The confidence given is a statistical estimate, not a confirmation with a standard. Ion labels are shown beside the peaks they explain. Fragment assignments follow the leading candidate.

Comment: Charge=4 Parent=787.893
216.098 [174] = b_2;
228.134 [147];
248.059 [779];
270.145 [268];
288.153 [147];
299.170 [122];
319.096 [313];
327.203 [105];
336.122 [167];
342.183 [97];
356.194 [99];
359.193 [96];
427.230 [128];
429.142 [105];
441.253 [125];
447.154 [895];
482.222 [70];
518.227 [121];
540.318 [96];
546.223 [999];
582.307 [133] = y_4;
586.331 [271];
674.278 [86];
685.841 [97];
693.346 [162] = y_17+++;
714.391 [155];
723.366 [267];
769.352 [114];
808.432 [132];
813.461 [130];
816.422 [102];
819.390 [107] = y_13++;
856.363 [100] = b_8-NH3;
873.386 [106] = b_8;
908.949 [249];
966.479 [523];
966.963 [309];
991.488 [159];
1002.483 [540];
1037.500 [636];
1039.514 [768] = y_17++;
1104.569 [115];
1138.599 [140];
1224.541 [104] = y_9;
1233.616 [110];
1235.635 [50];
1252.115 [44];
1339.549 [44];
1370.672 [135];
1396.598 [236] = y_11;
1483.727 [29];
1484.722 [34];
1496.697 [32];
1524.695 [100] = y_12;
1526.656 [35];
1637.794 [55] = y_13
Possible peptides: {"NTESDVNLVVPLMVIKGDHEFNDYMIR": "90%"}
Elemental formula: C138H218N36O44S2
Calculated mass: 3147.5369 Da
Bond coverage: 8 of 26
Source protein: Cap-specific mRNA (nucleoside-2'-O-)-methyltransferase 1 (Cmtr1, Q9DBC3)
Position in protein: 471-497
Measured neutral mass: 3147.543 Da
Stretches of unproven order: N1-T2, E3-L8, P11-V14, G17-D18, H19-D23, Y24-R27

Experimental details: Organism: Mus musculus. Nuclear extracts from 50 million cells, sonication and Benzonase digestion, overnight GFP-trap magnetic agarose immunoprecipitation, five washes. Sample conditions: material: nuclear extract; extract: GFP-trap immunoprecipitate. The digesting enzyme was trypsin. How were the spectra acquired? On Q Exactive HF-X, using HCD.